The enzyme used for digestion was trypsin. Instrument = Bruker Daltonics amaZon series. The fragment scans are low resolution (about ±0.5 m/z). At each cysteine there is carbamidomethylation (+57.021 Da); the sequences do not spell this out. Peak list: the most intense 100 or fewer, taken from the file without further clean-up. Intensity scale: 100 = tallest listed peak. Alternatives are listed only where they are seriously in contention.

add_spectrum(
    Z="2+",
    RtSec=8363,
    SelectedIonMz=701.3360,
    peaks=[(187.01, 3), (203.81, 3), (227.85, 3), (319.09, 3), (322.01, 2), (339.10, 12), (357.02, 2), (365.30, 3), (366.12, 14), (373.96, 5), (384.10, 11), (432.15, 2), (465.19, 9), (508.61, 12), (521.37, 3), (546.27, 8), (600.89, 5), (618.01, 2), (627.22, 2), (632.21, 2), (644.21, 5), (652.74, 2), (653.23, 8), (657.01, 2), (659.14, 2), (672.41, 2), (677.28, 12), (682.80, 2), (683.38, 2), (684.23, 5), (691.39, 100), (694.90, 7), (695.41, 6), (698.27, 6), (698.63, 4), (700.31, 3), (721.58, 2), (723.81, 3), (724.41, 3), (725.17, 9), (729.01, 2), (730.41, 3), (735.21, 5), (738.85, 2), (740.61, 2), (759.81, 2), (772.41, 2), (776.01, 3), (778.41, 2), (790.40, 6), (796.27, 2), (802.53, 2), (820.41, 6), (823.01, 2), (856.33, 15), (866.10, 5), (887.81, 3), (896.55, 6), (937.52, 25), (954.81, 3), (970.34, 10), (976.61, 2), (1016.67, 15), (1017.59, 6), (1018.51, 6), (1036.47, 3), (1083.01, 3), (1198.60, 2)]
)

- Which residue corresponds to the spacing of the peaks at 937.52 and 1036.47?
  Subtraction gives 98.95, which matches the residue mass of valine (V) (99.07).

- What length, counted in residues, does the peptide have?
  A total of 12 residues.

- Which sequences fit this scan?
  - DSYVFLMNLDGK	firm, 99%

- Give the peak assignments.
  319.09 y(3), 432.15 y(4), 546.27 y(5), 677.28 y(6), 339.10 y(6)++, 790.40 y(7), 937.52 y(8), 1036.47 y(9), 366.12 b(3), 465.19 b(4), 725.17 b(6), 856.33 b(7), 970.34 b(8), 1198.60 b(10), 187.01 y(2)-NH3, 772.41 y(7)-H2O, 1018.51 y(9)-H2O

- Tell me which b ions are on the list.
  b3, b4, b6, b7, b8 and b10.

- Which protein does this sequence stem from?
  Conserved uncharacterized protein (TOL2_C19230, K0N865), residues 65 to 76.

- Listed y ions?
  y3, y4, y5, y6, y7, y8 and y9.

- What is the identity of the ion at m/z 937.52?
  m/z 937.52 is y(8): the last 8 residues (FLMNLDGK), charge 1+.